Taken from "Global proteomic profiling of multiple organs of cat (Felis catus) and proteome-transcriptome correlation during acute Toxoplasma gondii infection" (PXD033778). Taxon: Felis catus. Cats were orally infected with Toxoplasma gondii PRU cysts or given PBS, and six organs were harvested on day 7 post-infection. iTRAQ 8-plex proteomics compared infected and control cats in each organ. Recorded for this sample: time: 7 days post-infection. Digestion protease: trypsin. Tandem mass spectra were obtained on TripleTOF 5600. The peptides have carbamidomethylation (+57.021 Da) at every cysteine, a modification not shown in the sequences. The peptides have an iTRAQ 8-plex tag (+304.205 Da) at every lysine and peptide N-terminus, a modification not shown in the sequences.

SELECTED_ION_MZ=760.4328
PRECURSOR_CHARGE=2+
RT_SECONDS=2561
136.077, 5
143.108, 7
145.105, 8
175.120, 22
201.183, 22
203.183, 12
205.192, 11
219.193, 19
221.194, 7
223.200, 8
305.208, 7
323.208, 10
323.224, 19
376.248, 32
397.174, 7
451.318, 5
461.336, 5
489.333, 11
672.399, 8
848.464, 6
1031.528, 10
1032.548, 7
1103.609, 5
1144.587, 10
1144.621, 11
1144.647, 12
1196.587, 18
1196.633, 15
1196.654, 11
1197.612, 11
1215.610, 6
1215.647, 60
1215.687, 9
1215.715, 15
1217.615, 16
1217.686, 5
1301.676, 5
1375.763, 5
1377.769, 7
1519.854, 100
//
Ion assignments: 175.120 -> y1 | 376.248 -> b1 | 461.336 -> a2 | 489.333 -> b2 | 672.399 -> y6 | 848.464 -> b5 | 1031.528 -> y9 | 1103.609 -> b8 | 1144.621 -> y10 | 1519.854 -> parent
Candidate peptides: {"ALTEELAALER": "very high, 99%"}
Modified residues: only the fixed ones
Formula: C59[13C]7H114N17[15N]O22
Theoretical neutral mass: 1518.8560 Da
Error: -3.3 ppm
Bonds covered: 5 of 10
Protein match: Estradiol 17-beta-dehydrogenase 11 (HSD17B11, A0ABI7YRL8)
Precursor neutral mass: 1518.851 Da